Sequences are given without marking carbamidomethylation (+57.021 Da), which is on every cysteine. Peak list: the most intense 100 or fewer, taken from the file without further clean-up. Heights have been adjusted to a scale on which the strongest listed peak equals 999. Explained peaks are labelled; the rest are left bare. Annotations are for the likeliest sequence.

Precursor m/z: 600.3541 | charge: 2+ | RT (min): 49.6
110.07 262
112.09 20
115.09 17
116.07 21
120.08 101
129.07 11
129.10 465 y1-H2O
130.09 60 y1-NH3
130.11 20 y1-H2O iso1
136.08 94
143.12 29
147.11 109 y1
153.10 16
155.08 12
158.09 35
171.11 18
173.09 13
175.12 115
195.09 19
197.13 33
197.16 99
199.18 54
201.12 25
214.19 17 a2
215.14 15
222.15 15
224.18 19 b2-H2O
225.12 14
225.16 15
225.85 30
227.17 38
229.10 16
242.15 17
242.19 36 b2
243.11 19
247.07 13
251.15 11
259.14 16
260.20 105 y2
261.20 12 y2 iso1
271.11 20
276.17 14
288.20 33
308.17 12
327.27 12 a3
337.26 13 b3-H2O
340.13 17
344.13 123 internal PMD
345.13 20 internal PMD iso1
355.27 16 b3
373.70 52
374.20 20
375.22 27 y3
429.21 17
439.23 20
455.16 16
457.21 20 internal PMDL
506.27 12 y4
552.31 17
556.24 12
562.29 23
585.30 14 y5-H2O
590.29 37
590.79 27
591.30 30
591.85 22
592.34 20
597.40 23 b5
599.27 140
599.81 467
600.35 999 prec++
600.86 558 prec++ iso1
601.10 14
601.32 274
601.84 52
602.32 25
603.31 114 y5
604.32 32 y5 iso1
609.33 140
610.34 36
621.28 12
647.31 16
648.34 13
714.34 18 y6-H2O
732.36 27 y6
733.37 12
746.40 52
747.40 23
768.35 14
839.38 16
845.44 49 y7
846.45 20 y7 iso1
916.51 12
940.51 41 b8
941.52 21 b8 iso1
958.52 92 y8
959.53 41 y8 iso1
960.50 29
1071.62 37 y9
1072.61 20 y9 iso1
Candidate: KIILEPMDLK
Assignment confidence: 99%
Modified residues: none
Theoretical neutral mass: 1198.6995 Da
Backbone bonds with an ion: 9 of 9
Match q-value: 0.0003
Organism: Homo sapiens
Peptide ends: one end was not made by the enzyme

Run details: This sample is of Homo sapiens origin. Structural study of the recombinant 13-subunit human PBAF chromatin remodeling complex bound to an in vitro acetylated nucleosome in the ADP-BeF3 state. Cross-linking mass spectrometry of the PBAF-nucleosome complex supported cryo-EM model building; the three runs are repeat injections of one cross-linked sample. Sample details: strain: Expi293F; material: purified recombinant PBAF complex bound to acetylated nucleosome; treatment: DSS cross-linking with ADP-BeF3. The protease used was trypsin. For these measurements the instrument was Q Exactive and fragmentation was done by HCD.